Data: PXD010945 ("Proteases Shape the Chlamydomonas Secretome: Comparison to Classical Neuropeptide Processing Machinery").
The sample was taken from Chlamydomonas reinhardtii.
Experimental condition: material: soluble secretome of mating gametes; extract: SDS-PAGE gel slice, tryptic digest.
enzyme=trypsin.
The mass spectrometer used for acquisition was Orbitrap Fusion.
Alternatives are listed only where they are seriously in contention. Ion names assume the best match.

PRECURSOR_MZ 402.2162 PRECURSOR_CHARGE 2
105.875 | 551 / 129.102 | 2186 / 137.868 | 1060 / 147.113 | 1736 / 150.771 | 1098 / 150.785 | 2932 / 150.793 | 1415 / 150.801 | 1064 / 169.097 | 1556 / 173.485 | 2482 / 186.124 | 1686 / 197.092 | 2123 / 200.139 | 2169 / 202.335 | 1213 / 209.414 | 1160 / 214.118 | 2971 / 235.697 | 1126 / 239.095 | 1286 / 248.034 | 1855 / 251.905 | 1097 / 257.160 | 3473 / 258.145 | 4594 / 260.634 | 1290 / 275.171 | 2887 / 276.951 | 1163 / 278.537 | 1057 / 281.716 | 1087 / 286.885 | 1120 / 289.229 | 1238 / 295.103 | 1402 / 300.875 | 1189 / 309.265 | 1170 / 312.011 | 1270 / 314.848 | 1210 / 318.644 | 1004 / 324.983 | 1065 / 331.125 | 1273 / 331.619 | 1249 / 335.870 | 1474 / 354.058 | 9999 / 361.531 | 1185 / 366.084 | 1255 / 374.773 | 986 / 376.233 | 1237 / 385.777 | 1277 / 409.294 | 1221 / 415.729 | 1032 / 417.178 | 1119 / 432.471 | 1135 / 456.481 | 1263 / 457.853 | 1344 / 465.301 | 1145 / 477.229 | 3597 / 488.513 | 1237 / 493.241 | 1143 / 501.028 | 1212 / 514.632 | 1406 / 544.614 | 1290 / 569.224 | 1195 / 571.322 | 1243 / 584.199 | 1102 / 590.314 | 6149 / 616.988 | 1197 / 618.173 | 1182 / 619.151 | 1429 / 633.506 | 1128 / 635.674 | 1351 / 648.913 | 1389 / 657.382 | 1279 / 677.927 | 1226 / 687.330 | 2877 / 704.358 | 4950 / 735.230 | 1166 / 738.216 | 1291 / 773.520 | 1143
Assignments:
y1	147.113
y2	275.171
y4	477.229
y5	590.314
y6	704.358
b2	214.118
y1-18	129.102
y2-18	257.160
y2-17	258.145
y6-17	687.330
b2-17	197.092
a2	186.124
int(SDQ)	331.125
Candidates, best first:
  VNLSDQK	firm
Modifications: none
Chemical formula: C33H58N10O13
Precursor mass error: -0.8 ppm
Explained intensity: 32%
Bonds covered: 5 of 6
Species: Chlamydomonas reinhardtii
Measured neutral mass: 802.418 Da